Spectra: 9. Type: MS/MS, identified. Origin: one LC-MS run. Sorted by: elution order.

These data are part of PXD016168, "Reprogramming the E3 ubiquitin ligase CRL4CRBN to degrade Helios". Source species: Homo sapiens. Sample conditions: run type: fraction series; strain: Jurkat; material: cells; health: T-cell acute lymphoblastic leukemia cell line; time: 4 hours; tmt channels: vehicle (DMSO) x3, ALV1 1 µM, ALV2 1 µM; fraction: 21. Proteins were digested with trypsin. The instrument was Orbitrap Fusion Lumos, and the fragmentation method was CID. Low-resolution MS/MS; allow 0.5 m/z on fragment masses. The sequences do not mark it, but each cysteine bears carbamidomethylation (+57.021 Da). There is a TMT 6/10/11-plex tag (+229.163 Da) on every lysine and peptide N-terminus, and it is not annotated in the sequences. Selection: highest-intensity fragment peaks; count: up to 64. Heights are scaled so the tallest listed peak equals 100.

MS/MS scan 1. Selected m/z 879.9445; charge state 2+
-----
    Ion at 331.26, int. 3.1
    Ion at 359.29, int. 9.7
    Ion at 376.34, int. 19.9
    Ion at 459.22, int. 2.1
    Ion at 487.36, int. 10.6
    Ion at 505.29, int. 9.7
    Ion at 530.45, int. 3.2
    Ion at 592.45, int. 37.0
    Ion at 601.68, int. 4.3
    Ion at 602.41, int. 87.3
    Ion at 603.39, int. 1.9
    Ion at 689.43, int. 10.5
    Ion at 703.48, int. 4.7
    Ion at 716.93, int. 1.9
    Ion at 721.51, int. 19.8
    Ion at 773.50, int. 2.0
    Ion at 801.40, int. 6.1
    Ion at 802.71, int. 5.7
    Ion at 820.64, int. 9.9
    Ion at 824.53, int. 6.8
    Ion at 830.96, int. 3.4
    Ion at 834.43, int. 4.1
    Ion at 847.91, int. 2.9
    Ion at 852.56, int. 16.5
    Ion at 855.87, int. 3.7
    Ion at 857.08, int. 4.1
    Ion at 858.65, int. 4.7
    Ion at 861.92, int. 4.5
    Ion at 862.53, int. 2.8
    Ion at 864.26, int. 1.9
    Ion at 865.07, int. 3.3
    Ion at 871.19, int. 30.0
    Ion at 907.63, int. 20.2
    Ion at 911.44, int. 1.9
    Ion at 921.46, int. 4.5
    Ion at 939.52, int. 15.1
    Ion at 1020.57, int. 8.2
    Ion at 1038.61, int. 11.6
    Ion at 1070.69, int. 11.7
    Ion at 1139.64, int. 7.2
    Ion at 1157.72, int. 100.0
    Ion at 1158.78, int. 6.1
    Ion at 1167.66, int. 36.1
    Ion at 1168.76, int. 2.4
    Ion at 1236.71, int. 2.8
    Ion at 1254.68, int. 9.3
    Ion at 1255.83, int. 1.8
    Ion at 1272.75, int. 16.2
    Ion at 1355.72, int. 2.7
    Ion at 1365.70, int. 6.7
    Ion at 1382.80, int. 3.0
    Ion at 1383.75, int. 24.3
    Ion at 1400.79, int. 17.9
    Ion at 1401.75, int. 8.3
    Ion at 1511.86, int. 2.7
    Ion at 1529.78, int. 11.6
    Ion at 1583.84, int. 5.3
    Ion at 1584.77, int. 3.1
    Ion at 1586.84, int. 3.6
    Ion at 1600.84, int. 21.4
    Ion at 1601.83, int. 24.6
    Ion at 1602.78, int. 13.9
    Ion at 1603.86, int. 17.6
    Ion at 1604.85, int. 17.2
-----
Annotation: y1 (376.34); y2 (505.29); y3 (592.45); y4 (721.51); y5 (820.64); y6 (907.63); y7 (1070.69); y8 (1157.72); y9 (1272.75); y10 (1400.79); b1 (359.29); b2 (487.36); b3 (602.41); b4 (689.43); b5 (852.56); b6 (939.52); b7 (1038.61); b8 (1167.66); b9 (1254.68); b10 (1383.75); y4-18 (703.48); y5-18 (802.71); y10-18 (1382.80); b5-18 (834.43); b6-18 (921.46); b7-18 (1020.57); b9-18 (1236.71); b10-18 (1365.70); a1 (331.26); a5 (824.53); a10 (1355.72); precursor-18^2+ (871.19); b3 isotope (603.39); y8 isotope (1158.78); b8 isotope (1168.76); y10 isotope (1401.75)
Top candidate: EQDSYSVESEK
Probability correct: 0.99
Error: +1.1 ppm
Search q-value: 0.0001

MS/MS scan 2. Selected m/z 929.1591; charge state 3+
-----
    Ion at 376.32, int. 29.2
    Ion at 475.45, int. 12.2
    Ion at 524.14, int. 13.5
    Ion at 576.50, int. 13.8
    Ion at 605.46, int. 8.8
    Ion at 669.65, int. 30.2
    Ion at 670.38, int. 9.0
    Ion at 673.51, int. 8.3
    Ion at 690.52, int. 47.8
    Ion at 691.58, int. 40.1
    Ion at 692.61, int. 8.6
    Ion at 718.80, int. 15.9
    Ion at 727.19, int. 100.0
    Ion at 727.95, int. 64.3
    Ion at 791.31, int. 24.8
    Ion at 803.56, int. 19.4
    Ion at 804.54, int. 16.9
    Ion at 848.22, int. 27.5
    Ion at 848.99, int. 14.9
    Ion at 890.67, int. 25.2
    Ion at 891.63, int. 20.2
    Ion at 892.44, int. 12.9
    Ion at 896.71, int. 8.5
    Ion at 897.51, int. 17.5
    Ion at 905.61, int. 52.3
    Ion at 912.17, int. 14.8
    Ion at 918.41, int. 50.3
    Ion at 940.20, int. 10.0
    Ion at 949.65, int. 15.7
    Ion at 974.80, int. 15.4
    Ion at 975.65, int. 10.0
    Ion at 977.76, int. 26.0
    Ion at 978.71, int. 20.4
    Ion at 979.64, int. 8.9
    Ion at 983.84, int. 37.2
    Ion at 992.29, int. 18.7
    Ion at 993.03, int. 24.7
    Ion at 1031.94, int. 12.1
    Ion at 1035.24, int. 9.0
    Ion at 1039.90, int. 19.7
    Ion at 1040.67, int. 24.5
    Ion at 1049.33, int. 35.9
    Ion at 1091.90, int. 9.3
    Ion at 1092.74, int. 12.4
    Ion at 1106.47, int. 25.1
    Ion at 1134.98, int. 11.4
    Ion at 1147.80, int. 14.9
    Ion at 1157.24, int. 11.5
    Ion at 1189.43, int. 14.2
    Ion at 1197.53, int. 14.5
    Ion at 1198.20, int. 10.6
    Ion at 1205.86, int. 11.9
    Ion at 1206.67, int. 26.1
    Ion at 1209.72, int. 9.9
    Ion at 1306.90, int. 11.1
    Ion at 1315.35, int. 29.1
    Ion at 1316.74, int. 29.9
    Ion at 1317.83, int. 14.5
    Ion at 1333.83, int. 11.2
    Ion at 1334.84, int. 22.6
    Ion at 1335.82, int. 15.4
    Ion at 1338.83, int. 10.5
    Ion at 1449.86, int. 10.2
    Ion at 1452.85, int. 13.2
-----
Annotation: y1 (376.32); y2 (475.45); y3 (576.50); y4 (690.52); y6 (890.67); y7 (977.76); y10 (1333.83); b5^2+ (524.14); b6 (1209.72); b6^2+ (605.46); b7^2+ (669.65); b8 (1452.85); b8^2+ (727.19); b9^2+ (791.31); b10^2+ (848.22); y4-17 (673.51); y10-17 (1316.74); y5 or b3 (803.56); y15^2+ or b13^2+ (992.29); b17^2+ or y9 (1205.86); y7 isotope (978.71); y10-17 isotope (1317.83)
Top candidate: KSEENYQDQNNSSINTVK
Probability correct: 0.99
Error: +2.0 ppm
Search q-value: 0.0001

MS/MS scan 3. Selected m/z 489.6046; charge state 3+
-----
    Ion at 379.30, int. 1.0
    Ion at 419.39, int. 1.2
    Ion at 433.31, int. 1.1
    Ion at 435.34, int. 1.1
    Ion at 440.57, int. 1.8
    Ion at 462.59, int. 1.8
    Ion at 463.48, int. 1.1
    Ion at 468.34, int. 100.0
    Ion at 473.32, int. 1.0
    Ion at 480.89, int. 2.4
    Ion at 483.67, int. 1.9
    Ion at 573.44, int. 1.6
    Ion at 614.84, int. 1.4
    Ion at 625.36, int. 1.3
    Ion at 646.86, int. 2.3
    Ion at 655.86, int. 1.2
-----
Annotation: b8^2+ (646.86)
Top candidate: RLEEFQLM[Oxidation]R
Probability correct: 0.90
Error: +0.4 ppm
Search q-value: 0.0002

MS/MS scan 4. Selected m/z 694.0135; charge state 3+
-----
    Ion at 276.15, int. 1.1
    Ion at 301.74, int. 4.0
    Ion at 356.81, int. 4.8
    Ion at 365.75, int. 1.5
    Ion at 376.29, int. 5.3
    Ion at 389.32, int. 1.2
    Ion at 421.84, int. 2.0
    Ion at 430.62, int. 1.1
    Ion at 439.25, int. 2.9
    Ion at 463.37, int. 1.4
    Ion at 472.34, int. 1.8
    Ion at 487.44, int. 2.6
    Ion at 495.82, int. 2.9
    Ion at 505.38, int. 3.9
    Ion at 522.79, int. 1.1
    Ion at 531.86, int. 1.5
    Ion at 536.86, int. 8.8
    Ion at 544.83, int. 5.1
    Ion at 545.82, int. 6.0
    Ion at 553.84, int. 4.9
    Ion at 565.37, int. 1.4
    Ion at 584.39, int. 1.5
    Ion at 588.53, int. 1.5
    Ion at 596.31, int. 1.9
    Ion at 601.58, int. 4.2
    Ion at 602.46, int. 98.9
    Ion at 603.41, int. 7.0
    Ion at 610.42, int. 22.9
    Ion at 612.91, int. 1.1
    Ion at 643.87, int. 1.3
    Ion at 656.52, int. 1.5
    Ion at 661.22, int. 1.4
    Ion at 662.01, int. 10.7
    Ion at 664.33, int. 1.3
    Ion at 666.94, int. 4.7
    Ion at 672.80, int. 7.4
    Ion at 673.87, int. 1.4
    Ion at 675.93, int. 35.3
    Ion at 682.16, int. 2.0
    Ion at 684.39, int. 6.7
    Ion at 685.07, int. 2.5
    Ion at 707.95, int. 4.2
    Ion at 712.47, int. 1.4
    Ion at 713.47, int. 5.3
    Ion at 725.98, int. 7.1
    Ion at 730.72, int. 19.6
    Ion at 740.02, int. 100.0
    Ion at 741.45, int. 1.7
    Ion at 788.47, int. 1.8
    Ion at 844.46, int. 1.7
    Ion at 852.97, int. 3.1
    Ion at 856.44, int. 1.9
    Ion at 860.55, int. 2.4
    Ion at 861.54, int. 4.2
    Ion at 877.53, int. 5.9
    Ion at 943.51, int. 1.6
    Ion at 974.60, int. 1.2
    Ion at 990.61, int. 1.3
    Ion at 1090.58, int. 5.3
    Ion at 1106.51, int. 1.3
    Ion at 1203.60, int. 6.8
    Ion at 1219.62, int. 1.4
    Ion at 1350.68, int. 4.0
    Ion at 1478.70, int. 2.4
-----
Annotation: y1 (376.29); y2 (505.38); y3 (602.46); y3^2+ (301.74); y5 (877.53); y5^2+ (439.25); y6 (990.61); y6^2+ (495.82); b6 (943.51); b7 (1090.58); b7^2+ (545.82); b8 (1203.60); b9 (1350.68); b9^2+ (675.93); b10 (1478.70); b10^2+ (740.02); b12^2+ (852.97); y5-17 (860.55); b7-18^2+ (536.86); b9-18^2+ (666.94); b10-18^2+ or y4 (730.72); y3 isotope (603.41)
Top candidate: DHMQDSFLM[Oxidation]QPEK
Probability correct: 0.99
Error: +0.8 ppm
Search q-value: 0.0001

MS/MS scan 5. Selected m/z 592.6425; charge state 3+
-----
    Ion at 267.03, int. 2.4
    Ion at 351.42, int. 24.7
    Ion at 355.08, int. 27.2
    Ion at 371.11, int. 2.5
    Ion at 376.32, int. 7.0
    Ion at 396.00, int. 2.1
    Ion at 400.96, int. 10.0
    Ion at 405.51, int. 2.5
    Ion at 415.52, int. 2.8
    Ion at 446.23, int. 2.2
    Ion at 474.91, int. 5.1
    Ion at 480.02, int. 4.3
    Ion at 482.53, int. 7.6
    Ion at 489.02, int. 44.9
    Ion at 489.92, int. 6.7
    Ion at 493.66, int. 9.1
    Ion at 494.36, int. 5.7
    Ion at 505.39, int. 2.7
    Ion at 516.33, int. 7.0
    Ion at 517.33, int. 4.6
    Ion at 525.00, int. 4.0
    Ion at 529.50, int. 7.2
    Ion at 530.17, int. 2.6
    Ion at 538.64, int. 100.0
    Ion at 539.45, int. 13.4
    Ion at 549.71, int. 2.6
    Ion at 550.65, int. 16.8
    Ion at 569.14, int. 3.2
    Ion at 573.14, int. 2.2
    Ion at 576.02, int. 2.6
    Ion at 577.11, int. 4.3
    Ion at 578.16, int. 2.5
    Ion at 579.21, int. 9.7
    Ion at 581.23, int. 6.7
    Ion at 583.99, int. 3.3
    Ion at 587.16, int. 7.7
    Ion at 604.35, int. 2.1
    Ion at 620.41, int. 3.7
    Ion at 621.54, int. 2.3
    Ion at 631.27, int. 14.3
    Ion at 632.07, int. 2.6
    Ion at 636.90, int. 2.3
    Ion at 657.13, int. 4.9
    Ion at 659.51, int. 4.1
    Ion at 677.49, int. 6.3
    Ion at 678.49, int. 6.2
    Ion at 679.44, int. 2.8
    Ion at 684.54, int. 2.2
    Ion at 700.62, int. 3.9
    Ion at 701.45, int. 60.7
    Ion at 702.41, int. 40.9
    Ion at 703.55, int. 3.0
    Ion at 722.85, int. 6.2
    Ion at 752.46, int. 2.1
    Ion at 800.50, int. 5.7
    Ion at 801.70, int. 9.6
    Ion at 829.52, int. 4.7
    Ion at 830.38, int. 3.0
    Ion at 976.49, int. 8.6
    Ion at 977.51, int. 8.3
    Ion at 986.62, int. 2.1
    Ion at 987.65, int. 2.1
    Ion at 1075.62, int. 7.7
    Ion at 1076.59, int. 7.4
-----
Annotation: y4 (446.23); y6 (604.35); y7 (701.45); y7^2+ (351.42); y8 (800.50); y8^2+ (400.96); b7 (829.52); b8 (976.49); b8^2+ (489.02); b9 (1075.62); b9^2+ (538.64); b15^2+ (801.70); b7 isotope (830.38)
Top candidate: GSPGEDGFVPSALGTR
Probability correct: 0.90
Error: +0.2 ppm
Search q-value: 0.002

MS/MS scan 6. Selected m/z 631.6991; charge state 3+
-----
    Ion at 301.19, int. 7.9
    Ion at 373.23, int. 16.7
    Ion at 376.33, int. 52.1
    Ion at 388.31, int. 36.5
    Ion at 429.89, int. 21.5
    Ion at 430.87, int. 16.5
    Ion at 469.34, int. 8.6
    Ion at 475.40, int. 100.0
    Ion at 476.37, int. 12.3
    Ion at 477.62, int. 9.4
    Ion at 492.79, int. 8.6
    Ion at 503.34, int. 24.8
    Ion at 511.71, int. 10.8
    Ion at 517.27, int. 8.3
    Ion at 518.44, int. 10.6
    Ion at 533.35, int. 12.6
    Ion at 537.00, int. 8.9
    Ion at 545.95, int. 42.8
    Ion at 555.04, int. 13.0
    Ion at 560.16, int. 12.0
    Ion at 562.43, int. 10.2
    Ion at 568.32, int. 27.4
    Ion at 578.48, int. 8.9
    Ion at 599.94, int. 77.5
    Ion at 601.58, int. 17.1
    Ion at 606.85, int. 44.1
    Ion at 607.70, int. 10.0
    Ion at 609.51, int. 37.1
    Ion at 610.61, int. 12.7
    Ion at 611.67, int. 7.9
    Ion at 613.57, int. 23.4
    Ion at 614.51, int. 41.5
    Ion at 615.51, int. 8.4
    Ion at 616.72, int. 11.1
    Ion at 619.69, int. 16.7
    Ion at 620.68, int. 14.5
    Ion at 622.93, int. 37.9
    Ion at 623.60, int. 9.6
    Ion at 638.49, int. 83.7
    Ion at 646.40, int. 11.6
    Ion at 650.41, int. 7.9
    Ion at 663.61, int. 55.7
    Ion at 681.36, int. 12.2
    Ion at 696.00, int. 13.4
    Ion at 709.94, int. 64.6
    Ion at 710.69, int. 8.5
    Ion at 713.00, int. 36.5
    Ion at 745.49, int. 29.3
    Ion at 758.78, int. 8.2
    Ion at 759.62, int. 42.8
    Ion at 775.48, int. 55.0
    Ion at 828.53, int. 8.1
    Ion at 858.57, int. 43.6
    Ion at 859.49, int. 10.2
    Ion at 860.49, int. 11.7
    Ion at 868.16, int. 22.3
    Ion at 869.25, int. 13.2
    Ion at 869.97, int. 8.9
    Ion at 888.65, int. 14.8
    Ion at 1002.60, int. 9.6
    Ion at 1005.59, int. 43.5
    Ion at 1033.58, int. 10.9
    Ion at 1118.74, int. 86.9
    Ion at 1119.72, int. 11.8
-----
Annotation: y1 (376.33); y2 (475.40); y3 (638.49); y4 (775.48); y4^2+ (388.31); y5 (888.65); y6^2+ (518.44); b3 (646.40); b4 (745.49); b5 (858.57); b5^2+ (429.89); b6 (1005.59); b6^2+ (503.34); b7 (1118.74); b7^2+ (560.16); b9^2+ (709.94); b10^2+ (759.62); b2-17 (469.34); y2 isotope (476.37); b5 isotope (859.49); b7 isotope (1119.72)
Top candidate: QQCVLFLHYVK
Probability correct: 0.99
Error: +0.4 ppm
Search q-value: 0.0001

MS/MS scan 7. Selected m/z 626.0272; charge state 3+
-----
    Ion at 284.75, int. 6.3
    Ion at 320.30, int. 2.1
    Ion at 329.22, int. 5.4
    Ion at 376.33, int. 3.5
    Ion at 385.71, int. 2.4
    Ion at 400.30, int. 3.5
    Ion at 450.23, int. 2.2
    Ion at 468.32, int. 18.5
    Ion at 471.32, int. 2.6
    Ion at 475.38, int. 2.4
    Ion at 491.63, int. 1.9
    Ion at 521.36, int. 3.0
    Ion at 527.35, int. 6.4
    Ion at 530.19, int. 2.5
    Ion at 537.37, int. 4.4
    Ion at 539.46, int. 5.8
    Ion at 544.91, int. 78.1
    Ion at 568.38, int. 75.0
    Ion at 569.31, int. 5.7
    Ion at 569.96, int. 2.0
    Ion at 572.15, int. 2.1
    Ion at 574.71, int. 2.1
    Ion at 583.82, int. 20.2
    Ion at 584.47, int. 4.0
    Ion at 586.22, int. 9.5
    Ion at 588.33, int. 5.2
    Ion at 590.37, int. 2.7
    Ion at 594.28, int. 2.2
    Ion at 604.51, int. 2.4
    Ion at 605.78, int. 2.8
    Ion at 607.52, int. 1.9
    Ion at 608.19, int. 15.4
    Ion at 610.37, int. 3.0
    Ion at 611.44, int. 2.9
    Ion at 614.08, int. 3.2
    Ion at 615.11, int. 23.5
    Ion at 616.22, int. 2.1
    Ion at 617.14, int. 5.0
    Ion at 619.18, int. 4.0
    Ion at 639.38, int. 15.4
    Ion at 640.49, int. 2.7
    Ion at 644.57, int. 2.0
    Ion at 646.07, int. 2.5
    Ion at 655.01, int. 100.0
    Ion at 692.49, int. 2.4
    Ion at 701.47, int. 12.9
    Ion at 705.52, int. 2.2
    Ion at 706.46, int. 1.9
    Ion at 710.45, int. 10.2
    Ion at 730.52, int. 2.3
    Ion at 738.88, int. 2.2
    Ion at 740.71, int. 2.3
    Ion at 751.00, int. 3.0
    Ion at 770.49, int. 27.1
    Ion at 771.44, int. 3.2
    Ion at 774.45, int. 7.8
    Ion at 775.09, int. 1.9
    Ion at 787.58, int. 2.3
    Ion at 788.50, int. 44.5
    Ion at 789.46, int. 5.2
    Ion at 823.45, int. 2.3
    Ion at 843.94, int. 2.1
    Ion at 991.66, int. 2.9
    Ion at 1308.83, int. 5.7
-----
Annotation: y3 (329.22); y4 (400.30); y5 (471.32); y6 (568.38); y6^2+ (284.75); y7 (639.38); y7^2+ (320.30); y8 (710.45); y9 (823.45); y11 (991.66); y12^2+ (544.91); b4 (701.47); b5 (788.50); b8^2+ (527.35); b9^2+ (583.82); b11 (1308.83); b11^2+ (655.01); b14^2+ (774.45); b5-18 (770.49); b10-18^2+ (610.37); y6 isotope (569.31); y7 isotope (640.49); b5 isotope (789.46)
Top candidate: MVQLSPPALAAPAAPGR
Probability correct: 0.99
Error: -0.3 ppm
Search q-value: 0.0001

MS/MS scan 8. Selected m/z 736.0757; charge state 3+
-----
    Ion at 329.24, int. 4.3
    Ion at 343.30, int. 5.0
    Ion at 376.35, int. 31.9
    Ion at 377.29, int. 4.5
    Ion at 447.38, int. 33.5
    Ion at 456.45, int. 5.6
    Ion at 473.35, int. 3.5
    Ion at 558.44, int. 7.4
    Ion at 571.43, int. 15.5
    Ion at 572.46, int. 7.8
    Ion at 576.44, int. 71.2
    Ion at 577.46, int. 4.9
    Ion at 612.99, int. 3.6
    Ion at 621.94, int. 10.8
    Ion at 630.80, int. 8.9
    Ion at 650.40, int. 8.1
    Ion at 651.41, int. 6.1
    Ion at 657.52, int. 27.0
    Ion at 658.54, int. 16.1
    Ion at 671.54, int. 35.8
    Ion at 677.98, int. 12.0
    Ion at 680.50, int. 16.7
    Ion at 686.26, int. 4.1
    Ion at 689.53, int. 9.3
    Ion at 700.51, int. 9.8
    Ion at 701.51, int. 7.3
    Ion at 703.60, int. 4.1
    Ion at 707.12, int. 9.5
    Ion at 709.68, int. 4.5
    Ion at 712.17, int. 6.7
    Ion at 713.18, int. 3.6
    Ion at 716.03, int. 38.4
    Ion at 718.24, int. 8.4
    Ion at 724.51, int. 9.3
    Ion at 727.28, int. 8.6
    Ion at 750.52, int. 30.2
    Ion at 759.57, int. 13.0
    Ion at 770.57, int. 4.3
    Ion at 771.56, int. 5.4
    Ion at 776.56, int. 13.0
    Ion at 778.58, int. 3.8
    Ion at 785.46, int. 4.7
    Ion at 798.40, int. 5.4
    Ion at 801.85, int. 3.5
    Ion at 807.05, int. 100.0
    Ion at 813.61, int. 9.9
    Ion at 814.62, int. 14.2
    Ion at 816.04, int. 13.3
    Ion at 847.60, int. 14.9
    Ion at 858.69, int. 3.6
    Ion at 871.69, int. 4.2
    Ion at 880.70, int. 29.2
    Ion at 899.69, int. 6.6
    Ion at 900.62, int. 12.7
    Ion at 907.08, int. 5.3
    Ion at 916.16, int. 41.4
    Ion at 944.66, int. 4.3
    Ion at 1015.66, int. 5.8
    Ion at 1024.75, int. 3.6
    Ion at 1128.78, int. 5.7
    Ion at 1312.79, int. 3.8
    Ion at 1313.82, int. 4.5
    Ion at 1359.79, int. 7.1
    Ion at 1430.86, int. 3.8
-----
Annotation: y1 (376.35); y2 (447.38); y3 (576.44); y4 (689.53); y5 (776.56); y6 (847.60); b1 (343.30); b6 (944.66); b9^2+ (630.80); b10 (1359.79); b10^2+ (680.50); b11 (1430.86); b11^2+ (716.03); b12^2+ (759.57); b13^2+ (816.04); b14^2+ (880.70); b15^2+ (916.16); y3-18 (558.44); y8-18 (1015.66); b4-17 (700.51); b5-18 (813.61); b9-18^2+ (621.94); b11-18^2+ (707.12); b12-18^2+ (750.52); b13-18^2+ (807.05); b14-18^2+ (871.69); b15-18^2+ (907.08); b10-18^2+ or y4-18 (671.54); y1 isotope (377.29); y3 isotope (577.46)
Top candidate: LWSTNLDNSVASIEAK
Probability correct: 0.99
Error: +0.3 ppm
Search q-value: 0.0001

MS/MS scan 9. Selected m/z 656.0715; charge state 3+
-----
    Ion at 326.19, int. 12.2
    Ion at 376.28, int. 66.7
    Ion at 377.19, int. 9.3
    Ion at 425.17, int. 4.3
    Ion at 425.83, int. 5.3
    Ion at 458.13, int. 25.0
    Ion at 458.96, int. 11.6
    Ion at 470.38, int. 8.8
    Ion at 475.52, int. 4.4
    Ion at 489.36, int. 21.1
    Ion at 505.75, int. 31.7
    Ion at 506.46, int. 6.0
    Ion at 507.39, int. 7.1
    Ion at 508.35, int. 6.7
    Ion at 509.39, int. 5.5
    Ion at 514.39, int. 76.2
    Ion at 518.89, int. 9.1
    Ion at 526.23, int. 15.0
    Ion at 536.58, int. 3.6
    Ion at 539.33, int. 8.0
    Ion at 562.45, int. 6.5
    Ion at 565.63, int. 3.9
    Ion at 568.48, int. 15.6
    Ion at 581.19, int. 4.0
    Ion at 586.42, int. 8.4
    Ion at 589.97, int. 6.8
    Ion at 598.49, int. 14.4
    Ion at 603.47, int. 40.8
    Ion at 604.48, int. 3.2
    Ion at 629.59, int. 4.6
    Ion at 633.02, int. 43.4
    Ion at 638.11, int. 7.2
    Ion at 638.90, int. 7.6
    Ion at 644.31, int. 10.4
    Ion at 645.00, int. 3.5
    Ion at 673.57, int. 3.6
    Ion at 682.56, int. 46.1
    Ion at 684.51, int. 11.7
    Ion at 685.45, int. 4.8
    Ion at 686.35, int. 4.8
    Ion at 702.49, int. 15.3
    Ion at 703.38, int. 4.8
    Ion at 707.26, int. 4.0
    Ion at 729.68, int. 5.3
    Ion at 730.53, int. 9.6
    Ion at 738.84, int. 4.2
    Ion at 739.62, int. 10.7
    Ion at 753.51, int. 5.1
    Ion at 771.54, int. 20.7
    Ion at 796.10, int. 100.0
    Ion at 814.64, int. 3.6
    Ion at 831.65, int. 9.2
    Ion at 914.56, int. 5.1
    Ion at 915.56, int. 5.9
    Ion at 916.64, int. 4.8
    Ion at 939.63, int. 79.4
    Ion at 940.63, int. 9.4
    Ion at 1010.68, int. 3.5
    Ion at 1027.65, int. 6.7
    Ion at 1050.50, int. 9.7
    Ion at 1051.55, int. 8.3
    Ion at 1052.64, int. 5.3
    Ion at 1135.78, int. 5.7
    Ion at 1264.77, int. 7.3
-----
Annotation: y1 (376.28); y2 (489.36); y3 (603.47); y4 (702.49); y5 (831.65); y7 (1027.65); y7^2+ (514.39); y9^2+ (598.49); b4 (684.51); b5 (771.54); b7 (939.63); b7^2+ (470.38); b8^2+ (518.89); b9 (1135.78); b9^2+ (568.48); b10 (1264.77); b10^2+ (633.02); b11^2+ (682.56); b12^2+ (739.62); b13^2+ (796.10); y3-17 (586.42); y7-17 (1010.68); b5-18 (753.51); b11-18^2+ (673.57); b12-18^2+ (730.53); y1 isotope (377.19); y3 isotope (604.48); y4 isotope (703.38); b7 isotope (940.63)
Top candidate: LVLESPAPVEVNLK
Probability correct: 0.99
Error: +0.5 ppm
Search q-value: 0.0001